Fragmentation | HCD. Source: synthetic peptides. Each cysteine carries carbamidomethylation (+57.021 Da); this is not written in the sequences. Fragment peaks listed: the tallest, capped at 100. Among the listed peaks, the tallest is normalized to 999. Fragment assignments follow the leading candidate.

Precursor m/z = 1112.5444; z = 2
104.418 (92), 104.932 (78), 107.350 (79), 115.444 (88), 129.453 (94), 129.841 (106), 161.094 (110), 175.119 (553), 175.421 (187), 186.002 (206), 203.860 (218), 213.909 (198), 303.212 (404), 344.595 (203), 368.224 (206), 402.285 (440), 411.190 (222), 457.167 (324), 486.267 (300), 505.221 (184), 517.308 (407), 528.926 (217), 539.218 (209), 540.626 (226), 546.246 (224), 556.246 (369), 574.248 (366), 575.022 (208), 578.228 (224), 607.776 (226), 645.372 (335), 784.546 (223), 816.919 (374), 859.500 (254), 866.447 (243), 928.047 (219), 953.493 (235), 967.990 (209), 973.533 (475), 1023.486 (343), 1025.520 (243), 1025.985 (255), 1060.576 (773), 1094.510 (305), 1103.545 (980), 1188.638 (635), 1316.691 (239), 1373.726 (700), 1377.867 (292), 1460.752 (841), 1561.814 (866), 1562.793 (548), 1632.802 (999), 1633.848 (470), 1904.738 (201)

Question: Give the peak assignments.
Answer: y1 (175.119); y2 (303.212); y3 (402.285); y4 (517.308); y5 (645.372); y7 (859.500); y9 (973.533); y10 (1060.576); y11 (1188.638); y12 (1316.691); y13 (1373.726); y14 (1460.752); y15 (1561.814); y16 (1632.802); y16 2+ (816.919); y17 2+ (866.447); y19 2+ (953.493); y21 2+ (1025.520); b7-H2O (574.248); prec-H2O 2+ (1103.545)

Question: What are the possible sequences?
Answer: SSSGSSVATSGQQSGGTIQDVKR [very high, 99%]

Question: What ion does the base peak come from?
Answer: At m/z 1632.802 the ion is y16, which denotes the last 16 residues (ATSGQQSGGTIQDVKR), charge 1+.